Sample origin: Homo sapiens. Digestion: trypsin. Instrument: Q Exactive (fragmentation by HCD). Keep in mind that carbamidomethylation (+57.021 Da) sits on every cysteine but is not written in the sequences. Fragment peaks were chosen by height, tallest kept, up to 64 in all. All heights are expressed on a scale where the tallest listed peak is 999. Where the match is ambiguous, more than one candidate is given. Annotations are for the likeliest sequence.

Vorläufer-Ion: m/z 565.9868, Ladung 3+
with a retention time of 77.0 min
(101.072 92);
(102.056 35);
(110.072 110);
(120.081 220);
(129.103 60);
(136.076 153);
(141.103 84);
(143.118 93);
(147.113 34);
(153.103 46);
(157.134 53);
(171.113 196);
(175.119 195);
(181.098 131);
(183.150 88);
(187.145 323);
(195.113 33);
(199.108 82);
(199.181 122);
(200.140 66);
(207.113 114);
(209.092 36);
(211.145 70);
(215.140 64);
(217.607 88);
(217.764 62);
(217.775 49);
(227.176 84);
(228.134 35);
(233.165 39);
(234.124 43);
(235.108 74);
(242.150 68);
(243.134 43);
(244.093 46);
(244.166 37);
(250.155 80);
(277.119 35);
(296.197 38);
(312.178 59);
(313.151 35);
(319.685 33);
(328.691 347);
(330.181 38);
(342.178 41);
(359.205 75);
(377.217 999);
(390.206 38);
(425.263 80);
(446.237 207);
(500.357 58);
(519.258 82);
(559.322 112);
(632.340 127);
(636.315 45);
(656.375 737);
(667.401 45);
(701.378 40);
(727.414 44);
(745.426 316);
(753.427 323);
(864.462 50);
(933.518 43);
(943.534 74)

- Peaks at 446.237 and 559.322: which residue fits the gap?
  The peaks are 113.085 apart, matching leucine or isoleucine (L/I) with residue mass 113.084.

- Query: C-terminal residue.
  Arginine [R].

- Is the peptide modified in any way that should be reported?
  Yes, it carries a diglycine remnant of ubiquitin on K1.

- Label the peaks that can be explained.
  - y1, 175.12
- y3, 359.21
- y4, 446.24
- y5, 559.32
- y6, 656.38
- y6++, 328.69
- y7, 753.43
- y7++, 377.22
- y13++, 727.41
- b3, 519.26
- b4, 632.34
- b5, 745.43
- b7, 943.53
- y3-NH3, 342.18
- y6-H2O++, 319.69
- y9-H2O, 933.52
- internal PT-CO, 171.11
- internal PT-H2O, 181.10
- internal LP-CO, 183.15
- internal PP, 195.11
- internal PT, 199.11
- internal LL-CO, 199.18
- internal LP, 211.15
- internal EL-CO, 215.14
- internal LL, 227.18
- internal EL, 243.13
- internal FE, 277.12
- internal FEL, 390.21
- imm. E, 102.06
- imm. F, 120.08

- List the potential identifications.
  K(+114.04)FELLPTPPLSPSR
ID confidence: 99%
Not ruled out: none in contention

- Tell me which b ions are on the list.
  b3, b4, b5 and b7.